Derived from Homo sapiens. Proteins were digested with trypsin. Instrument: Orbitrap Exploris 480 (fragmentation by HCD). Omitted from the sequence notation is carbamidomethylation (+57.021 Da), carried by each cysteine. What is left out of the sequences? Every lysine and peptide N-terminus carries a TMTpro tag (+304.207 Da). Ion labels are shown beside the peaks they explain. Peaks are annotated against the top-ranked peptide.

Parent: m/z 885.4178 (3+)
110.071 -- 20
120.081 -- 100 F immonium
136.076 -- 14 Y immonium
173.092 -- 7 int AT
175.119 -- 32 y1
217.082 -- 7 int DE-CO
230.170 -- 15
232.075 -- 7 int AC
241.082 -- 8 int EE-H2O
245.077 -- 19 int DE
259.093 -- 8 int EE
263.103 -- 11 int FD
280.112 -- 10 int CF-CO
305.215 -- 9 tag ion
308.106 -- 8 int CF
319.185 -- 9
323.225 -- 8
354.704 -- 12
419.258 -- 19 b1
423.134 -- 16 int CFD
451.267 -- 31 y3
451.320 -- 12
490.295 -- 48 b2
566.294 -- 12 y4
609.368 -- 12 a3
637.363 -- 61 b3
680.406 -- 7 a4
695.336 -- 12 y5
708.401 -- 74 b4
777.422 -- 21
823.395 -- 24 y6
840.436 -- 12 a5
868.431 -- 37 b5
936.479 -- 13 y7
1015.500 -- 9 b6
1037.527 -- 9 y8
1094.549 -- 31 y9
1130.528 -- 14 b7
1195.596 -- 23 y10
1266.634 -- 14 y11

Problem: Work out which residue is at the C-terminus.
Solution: Residue: arginine (R).

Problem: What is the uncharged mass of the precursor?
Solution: A neutral mass of 2653.232 Da follows from (m/z − 1.00728) × 3.

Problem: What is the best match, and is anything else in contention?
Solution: NAFACFDEEATGTIQEDYLR [0.99]

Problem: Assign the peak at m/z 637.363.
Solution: m/z 637.363, ion b3, the first 3 residues (NAF), charge 1+.